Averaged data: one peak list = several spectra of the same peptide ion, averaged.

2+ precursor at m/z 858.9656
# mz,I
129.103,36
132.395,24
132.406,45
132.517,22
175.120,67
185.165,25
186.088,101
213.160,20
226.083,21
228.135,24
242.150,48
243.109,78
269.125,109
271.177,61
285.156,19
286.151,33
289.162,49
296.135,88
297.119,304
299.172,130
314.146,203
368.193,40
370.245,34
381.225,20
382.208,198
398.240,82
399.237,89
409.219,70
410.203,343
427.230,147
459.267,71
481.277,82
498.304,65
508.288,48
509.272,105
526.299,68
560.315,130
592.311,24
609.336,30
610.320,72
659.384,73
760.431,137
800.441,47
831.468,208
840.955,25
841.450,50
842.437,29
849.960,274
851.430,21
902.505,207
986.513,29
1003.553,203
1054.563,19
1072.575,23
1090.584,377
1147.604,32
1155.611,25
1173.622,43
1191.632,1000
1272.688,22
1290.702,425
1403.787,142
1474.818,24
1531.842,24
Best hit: QGGALVTSTAATVTGINR (prob. 0.99)
PTMs: none
Calculated monoisotopic mass: 1715.9166 Da
Protein: Antigen 43 (flu, P39180)
Species: Escherichia coli
Stretches of unproven order: Q1-G2, G15-I16
Fragment annotation: 175.120 is y1+; 185.165 is internal LV-CO; 186.088 is b2+; 213.160 is internal LV; 226.083 is b3-NH3+; 228.135 is internal IN; 242.150 is internal GAL; 243.109 is b3+; 285.156 is internal GIN; 286.151 is a4+; 289.162 is y2+; 296.135 is b4-H2O+; 297.119 is b4-NH3+; 299.172 is internal GGAL; 314.146 is b4+; 399.237 is a5+; 409.219 is b5-H2O+; 410.203 is b5-NH3+; 427.230 is b5+; 459.267 is y4+; 498.304 is a6+; 508.288 is b6-H2O+; 509.272 is b6-NH3+; 526.299 is b6+; 560.315 is y5+; 609.336 is b7-H2O+; 610.320 is b7-NH3+; 659.384 is y6+; 760.431 is y7+; 831.468 is y8+; 849.960 is precursor-H2O++; 902.505 is y9+; 1003.553 is y10+; 1072.575 is y11-H2O+; 1090.584 is y11+; 1173.622 is y12-H2O+; 1191.632 is y12+; 1272.688 is y13-H2O+; 1290.702 is y13+; 1403.787 is y14+; 1474.818 is y15+; 1531.842 is y16+

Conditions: Sample: Escherichia coli. Fragmentation mode: HCD.